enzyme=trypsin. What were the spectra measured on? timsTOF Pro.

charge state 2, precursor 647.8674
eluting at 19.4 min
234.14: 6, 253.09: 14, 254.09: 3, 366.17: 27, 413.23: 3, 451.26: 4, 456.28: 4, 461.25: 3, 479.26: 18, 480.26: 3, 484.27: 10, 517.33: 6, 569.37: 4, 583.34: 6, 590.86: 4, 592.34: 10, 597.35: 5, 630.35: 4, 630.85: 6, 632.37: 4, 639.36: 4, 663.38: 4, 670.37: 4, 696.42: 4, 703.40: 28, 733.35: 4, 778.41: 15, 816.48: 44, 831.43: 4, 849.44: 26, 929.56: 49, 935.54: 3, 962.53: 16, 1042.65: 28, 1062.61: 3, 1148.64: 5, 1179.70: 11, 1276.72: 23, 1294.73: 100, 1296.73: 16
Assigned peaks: y2 234.14, y5 517.33, y7 703.40, y8 816.48, y9 929.56, y10 1042.65, y11 1179.70, b2 253.09, b3 366.17, b4 479.26, b5 592.34, b6 663.38, b7 778.41, b8 849.44, b9 962.53, b11 1148.64, y9-H2O++ 456.28, b4-H2O 461.25, b8-H2O 831.43, a4 451.26, p-NH3++ 639.36, p 1294.73
Ranking:
#1 DHLIIADAIVSK (very strong, 99%)
Chemical formula: C58H99N15O18 | Theoretical neutral mass: 1293.7293 Da | Mass error: -6.9 ppm | Bonds covered: 11 of 11 | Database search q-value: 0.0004 | Observed mass: 1293.720 Da | Order not fixed by the main ion series: none